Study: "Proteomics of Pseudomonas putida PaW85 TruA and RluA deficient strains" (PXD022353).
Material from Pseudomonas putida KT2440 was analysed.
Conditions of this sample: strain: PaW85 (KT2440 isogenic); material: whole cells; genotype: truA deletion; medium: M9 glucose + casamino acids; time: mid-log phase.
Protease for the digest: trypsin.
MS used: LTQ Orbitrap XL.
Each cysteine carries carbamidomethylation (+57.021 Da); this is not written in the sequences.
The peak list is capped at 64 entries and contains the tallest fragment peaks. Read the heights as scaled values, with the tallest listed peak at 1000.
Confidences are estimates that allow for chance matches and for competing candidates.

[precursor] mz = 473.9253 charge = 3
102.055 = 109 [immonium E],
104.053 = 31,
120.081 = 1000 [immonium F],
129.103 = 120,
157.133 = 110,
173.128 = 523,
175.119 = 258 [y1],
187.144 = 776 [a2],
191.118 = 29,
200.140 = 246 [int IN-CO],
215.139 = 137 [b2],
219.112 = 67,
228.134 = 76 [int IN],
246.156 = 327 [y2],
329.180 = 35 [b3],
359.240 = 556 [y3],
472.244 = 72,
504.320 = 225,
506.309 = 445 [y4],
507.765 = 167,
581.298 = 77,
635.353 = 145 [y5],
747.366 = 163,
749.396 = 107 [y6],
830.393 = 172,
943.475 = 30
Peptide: TINLGTANEFIAR
Estimated confidence: possible, 50%
Other contenders: TLNLGTANEFIAR - possible, 50%
Mass alone cannot separate the I and L versions.